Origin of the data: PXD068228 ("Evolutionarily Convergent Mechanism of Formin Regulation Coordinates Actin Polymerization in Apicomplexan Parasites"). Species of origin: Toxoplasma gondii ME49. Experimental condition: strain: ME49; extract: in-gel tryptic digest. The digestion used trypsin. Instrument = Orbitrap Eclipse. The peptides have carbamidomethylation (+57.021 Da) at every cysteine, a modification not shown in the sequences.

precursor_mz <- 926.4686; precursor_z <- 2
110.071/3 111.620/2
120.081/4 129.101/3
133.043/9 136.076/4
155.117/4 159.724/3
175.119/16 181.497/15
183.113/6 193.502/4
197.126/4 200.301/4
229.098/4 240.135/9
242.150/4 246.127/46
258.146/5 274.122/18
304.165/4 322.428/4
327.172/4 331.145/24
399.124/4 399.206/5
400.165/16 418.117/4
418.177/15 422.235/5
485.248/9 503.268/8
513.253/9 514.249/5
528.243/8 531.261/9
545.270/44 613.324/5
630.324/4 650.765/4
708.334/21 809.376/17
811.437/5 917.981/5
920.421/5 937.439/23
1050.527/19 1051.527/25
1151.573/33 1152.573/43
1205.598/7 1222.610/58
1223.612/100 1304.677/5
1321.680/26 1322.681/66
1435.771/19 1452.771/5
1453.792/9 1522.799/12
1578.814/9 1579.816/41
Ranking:
- CLGSLVATLQTYPGSER - almost certain
Monoisotopic mass: 1850.9196 Da
Precursor error: +1.6 ppm
Explained intensity: 58%
Protein: Anonymous antigen-1, putative (TGME49_312630, S8ERI9)
Observed mass: 1850.923 Da
Fragment annotation:
110.071/3[?] 111.620/2[?]
120.081/4[?] 129.101/3[?]
133.043/9[a1] 136.076/4[immonium Y]
155.117/4[?] 159.724/3[?]
175.119/16[y1] 181.497/15[?]
183.113/6[?] 193.502/4[?]
197.126/4[?] 200.301/4[?]
229.098/4[?] 240.135/9[LGS-H2O internal]
242.150/4[LQ internal] 246.127/46[a2]
258.146/5[LGS internal] 274.122/18[b2]
304.165/4[y2] 322.428/4[?]
327.172/4[?] 331.145/24[b3]
399.124/4[?] 399.206/5[?]
400.165/16[b4-H2O] 418.117/4[?]
418.177/15[b4] 422.235/5[?]
485.248/9[?] 503.268/8[a5]
513.253/9[b5-H2O] 514.249/5[?]
528.243/8[y5-NH3] 531.261/9[b5]
545.270/44[y5] 613.324/5[?]
630.324/4[b6] 650.765/4[?]
708.334/21[y6] 809.376/17[y7]
811.437/5[?] 917.981/5[?]
920.421/5[y8-NH3] 937.439/23[y8]
1050.527/19[y9] 1051.527/25[y9+i]
1151.573/33[y10] 1152.573/43[y10+i]
1205.598/7[?] 1222.610/58[y11]
1223.612/100[?] 1304.677/5[?]
1321.680/26[y12] 1322.681/66[?]
1435.771/19[?] 1452.771/5[?]
1453.792/9[?] 1522.799/12[?]
1578.814/9[y15] 1579.816/41[?]